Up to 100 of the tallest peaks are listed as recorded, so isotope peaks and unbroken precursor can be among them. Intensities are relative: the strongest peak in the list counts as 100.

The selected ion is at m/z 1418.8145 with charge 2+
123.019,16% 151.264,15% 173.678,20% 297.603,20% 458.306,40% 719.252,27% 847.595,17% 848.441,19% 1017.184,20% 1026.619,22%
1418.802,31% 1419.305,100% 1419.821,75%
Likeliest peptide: IKEEDGIVTGTVIEVVKGGLILDIGLR, 60%; else something unlisted, 40%
Labelled peaks: 458.31 -> y4, 1026.62 -> y10

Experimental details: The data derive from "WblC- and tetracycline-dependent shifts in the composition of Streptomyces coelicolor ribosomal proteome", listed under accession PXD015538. This sample is of Streptomyces coelicolor A3(2) origin. Sample details: strain: A3(2); material: 70S ribosome fraction; genotype: wblC deletion mutant; treatment: tetracycline; dose: 0.25 µg/ml; time: 2 h. Enzyme: trypsin. The fragmentation method was HCD, and the measurements were made on Q Exactive.